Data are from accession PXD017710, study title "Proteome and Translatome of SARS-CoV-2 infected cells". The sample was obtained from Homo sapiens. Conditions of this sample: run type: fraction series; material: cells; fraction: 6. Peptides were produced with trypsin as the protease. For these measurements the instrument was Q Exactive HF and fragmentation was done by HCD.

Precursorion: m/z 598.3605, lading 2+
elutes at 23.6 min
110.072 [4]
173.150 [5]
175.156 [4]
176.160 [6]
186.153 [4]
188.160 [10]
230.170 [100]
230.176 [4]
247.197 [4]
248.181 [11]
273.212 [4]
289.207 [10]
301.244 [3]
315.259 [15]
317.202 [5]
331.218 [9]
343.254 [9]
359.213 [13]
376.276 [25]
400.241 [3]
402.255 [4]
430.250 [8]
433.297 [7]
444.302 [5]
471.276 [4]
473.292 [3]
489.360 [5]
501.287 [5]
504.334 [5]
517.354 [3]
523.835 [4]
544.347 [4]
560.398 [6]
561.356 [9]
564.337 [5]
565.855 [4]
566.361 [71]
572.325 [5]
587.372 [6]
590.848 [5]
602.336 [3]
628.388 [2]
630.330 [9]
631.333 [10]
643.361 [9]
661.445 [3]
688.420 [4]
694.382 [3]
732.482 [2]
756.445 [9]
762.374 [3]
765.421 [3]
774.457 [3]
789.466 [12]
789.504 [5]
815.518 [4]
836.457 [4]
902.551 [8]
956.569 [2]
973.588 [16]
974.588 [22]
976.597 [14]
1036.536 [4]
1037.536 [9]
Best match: (tmt)-SM(ox)ATAIK(tmt)
How sure: strong
Mods: a TMT 6/10/11-plex tag on the N-terminus, oxidation on M2 and a TMT 6/10/11-plex tag on K7
Chemical formula: C46[13C]8H96N10[15N]2O15S
Theoretical neutral mass: 1194.7048 Da
Mass error: +1.4 ppm
Bonds covered: 6 of 6
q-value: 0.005
Protein match: Prominin-1 (PROM1, O43490)
Residues: 258-264
Protein's organism: Homo sapiens
Neutral mass: 1194.706 Da
Order taken from the database: none
Assigned peaks: tag ion (230.170), a1 (289.207), b1 (317.202), y1 (376.276), b2-CH4SO (400.241), b3-CH4SO (471.276), y2 (489.360), y3 (560.398), precursor-CH4SO(2+) (566.361), b4-CH4SO (572.325), b5-CH4SO (643.361), y4 (661.445), y5 (732.482), b6-CH4SO (756.445), y6-CH4SO (815.518)